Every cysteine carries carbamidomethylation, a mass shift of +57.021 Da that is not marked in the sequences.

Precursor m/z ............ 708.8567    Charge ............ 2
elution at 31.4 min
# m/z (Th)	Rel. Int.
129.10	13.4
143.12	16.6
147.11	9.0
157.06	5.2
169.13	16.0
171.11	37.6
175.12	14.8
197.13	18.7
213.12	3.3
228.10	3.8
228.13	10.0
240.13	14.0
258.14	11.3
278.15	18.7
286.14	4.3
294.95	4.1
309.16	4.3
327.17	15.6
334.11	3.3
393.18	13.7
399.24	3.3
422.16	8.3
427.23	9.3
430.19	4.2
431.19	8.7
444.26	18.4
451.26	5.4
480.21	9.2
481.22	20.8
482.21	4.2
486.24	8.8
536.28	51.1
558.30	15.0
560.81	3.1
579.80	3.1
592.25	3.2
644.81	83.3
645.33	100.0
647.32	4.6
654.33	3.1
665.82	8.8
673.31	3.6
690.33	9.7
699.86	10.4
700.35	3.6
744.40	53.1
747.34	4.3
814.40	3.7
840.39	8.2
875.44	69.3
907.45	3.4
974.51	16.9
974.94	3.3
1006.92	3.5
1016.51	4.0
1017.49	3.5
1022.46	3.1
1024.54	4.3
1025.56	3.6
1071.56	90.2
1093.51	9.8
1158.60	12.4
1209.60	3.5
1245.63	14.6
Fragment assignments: {"143.12": "a(2)", "169.13": "int(PV-CO)", "171.11": "b(2)", "175.12": "y(1)", "197.13": "int(PV)", "240.13": "b(3)-H2O", "258.14": "b(3)", "327.17": "b(4)-H2O", "427.23": "y(4)-NH3", "444.26": "y(4)", "536.28": "y(10)²⁺", "558.30": "y(5)", "579.80": "y(11)²⁺", "645.33": "y(6)", "654.33": "b(7)-H2O", "699.86": "precursor-NH3²⁺", "744.40": "y(7)", "875.44": "y(8)", "974.51": "y(9)", "1071.56": "y(10)", "1158.60": "y(11)", "1245.63": "y(12)"}
Leading candidate: VASSPVMVSNPATR picked at isotope +1
Match confidence: very likely, 90%
Molecular formula: C59H102N18O20S | Calculated mass: 1414.7238 Da | Organism: Homo sapiens | Precursor neutral mass: 1415.699 Da (M+1 peak) | Residues whose order the peaks leave open: V1-A2, P11-T13

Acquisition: Taxon: Homo sapiens. Digestion enzyme: trypsin. Dissociation method: HCD.